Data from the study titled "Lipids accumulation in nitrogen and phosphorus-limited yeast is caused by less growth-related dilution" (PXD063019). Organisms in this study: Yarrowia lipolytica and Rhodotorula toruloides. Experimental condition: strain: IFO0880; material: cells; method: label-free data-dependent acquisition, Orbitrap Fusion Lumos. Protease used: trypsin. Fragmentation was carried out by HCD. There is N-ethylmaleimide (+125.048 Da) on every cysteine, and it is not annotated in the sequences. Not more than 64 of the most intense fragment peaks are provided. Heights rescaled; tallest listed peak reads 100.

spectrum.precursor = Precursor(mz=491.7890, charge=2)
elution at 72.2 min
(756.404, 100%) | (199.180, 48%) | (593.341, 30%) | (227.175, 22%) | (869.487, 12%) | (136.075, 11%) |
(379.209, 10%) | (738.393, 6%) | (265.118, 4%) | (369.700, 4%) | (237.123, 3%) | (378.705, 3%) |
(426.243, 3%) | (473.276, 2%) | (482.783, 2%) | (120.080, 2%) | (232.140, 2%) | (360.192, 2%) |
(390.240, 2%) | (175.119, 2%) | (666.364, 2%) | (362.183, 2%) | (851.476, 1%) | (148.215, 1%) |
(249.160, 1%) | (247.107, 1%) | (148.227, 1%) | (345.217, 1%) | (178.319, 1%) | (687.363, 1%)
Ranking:
#1 LLYTLFGR, 99%
Modifications: none
Matched intensity: 96%
Cleavages seen: 6 of 7
Measured neutral mass: 981.563 Da
Matched peaks:
(756.404, 100%) [y6] | (199.180, 48%) [a2] | (593.341, 30%) [y5] | (227.175, 22%) [b2] | (869.487, 12%) [y7] | (136.075, 11%) [imm Y] |
(379.209, 10%) [y3] | (738.393, 6%) [y6-H2O] | (265.118, 4%) [int YT] | (369.700, 4%) [y6-H2O²⁺] | (237.123, 3%) [int YT-CO] | (378.705, 3%) [y6²⁺] |
(426.243, 3%) [y7-H2O²⁺] | (473.276, 2%) [b4-H2O] | (482.783, 2%) [parent-H2O²⁺] | (120.080, 2%) [imm F] | (232.140, 2%) [y2] | (360.192, 2%) [?] |
(390.240, 2%) [b3] | (175.119, 2%) [y1] | (666.364, 2%) [?] | (362.183, 2%) [y3-NH3] | (851.476, 1%) [y7-H2O] | (148.215, 1%) [?] |
(249.160, 1%) [?] | (247.107, 1%) [int YT-H2O] | (148.227, 1%) [?] | (345.217, 1%) [?] | (178.319, 1%) [?] | (687.363, 1%) [?]